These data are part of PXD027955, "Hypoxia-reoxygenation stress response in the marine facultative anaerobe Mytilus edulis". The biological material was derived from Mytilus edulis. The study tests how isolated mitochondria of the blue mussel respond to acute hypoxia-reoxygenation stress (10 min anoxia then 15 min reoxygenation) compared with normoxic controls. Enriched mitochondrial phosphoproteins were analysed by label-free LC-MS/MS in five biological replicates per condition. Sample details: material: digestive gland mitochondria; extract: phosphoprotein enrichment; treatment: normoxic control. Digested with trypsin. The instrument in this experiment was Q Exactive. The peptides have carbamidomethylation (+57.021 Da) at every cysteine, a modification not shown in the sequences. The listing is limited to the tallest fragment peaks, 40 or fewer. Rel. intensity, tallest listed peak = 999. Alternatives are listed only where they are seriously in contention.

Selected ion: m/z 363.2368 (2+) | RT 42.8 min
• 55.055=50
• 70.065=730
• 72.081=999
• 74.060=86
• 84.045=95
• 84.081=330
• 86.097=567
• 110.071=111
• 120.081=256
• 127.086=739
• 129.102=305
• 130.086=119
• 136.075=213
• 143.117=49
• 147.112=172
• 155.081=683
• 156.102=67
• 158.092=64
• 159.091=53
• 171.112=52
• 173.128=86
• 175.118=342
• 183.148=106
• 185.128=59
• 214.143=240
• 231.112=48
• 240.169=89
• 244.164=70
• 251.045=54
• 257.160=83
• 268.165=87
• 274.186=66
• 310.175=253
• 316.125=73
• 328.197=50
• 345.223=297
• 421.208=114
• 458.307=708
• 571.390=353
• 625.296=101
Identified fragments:
ion	m/z
V immonium	72.081
a2	127.086
P immonium	70.065
y4	458.307
b2	155.081
L/I immonium	86.097
y5	571.390
y1	175.118
y3	345.223
a3	240.169
b3	268.165
y2-NH3	257.160
y2	274.186
y1-NH3	158.092
internal IA	185.128
internal AV	171.112
y3-NH3	328.197
internal AV-CO	143.117
Sequences that fit: {"GPIIAVR": "35%", "GPLLAVR": "30%", "GPLIAVR": "30%"}
Observed mass: 724.459 Da